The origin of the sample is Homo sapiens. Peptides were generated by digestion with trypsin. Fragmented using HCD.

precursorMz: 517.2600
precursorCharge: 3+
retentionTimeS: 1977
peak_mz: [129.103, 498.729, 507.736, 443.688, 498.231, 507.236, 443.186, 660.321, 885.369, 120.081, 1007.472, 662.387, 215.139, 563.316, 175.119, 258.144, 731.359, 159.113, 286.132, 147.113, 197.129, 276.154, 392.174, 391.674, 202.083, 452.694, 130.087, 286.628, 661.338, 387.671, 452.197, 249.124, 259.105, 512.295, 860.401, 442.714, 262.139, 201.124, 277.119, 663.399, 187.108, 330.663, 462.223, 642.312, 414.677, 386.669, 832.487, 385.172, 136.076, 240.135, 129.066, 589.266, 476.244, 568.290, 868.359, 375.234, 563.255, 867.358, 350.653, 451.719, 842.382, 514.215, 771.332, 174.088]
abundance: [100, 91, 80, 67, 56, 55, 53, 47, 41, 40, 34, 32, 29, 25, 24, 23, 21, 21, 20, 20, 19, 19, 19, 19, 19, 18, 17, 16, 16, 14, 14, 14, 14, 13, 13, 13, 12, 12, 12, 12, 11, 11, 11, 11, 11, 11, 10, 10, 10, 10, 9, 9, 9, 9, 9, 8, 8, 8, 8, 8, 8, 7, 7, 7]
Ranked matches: {"VSDIKFQ[Deamidated]APTGEEK": 0.90}
Error: -5.8 ppm; Matched intensity: 30%; Cleavages seen: 9 of 13; Order not fixed by the main ion series: V1-S2, D3-I4, P9-T10, G11-E12
Assignments: [(120.081, "F immonium"), (129.103, "y1-H2O"), (130.087, "y1-NH3"), (147.113, "y1"), (159.113, "a2"), (187.108, "b2"), (258.144, "y2-H2O"), (276.154, "y2"), (330.663, "y6^2"), (385.172, "internal-PTGE"), (462.223, "y4"), (514.215, "internal-PTGEE"), (568.290, "y10^2"), (642.312, "y6-H2O"), (660.321, "y6"), (731.359, "y7"), (860.401, "y8"), (1007.472, "y9")]